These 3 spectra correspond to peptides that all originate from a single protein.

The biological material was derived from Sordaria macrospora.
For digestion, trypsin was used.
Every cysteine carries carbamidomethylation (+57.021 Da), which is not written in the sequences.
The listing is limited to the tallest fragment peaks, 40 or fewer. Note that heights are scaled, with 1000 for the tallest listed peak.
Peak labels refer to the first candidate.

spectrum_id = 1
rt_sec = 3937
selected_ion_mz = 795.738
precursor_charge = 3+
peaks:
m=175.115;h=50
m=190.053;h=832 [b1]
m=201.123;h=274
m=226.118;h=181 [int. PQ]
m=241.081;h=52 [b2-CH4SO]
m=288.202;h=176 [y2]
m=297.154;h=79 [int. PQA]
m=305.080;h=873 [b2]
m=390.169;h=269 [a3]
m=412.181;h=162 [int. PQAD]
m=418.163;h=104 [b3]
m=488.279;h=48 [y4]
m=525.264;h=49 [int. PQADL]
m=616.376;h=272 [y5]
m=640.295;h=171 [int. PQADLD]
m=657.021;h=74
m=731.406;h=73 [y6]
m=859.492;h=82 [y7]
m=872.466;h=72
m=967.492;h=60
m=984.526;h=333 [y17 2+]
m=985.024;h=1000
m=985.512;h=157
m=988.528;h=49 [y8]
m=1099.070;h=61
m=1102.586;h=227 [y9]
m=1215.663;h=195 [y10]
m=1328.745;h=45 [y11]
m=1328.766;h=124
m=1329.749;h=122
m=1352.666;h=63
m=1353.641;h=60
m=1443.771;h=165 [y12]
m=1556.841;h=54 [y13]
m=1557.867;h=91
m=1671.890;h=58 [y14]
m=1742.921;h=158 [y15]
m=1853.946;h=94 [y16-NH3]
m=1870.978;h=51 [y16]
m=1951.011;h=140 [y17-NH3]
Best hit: (+42.01)-M(+15.99)DIPQADLDLLNEKDKAELR
Confidence: 99%
Also possible: none

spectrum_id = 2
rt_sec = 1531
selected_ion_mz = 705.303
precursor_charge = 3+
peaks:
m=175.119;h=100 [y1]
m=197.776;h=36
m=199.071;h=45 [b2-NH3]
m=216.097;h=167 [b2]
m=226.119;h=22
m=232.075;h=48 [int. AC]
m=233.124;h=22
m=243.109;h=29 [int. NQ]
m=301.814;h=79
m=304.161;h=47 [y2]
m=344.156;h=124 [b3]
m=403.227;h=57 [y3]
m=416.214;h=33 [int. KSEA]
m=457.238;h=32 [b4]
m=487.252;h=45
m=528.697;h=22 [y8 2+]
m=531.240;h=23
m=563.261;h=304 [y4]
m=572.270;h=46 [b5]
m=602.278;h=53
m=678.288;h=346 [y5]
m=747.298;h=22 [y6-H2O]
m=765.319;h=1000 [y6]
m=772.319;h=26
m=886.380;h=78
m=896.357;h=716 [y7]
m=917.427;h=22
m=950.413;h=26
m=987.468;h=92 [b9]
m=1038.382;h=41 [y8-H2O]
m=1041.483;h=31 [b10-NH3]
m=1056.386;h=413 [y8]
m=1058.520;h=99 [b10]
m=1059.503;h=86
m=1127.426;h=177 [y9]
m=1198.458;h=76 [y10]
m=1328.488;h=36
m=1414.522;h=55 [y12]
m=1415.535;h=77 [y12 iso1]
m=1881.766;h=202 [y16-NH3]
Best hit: TNQLDKSEAACMSDCVER
Confidence: 99%
Also possible: none

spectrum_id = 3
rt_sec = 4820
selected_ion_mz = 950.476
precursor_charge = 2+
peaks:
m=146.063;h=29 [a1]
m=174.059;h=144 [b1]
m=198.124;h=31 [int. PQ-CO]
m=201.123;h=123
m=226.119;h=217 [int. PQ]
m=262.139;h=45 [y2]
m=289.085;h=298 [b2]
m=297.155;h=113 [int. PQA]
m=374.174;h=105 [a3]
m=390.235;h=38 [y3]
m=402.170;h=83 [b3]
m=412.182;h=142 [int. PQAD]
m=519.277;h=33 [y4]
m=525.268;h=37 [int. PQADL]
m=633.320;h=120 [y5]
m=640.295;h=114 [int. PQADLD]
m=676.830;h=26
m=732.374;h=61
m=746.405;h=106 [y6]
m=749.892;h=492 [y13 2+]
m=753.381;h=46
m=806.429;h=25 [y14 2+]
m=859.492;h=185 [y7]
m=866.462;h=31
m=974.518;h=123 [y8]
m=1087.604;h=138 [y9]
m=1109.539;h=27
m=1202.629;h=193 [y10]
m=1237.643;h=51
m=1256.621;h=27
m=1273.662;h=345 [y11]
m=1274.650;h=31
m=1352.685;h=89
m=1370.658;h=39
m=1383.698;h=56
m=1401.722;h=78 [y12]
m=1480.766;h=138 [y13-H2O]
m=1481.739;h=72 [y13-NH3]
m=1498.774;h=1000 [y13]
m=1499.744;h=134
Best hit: (+42.01)-MDIPQADLDLLNEKDK
Confidence: 99%
Also possible: none

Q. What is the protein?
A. Mitochondrial import inner membrane translocase subunit (SMACR_07092, A0A8S8ZPA7).

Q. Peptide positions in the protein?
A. MDIPQADLDLLNEKDK (1-16), MDIPQADLDLLNEKDKAELR (1-20), TNQLDKSEAACMSDCVER (54-71).

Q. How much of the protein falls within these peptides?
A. The sequence coverage is 38 of 91 residues, equal to 42%.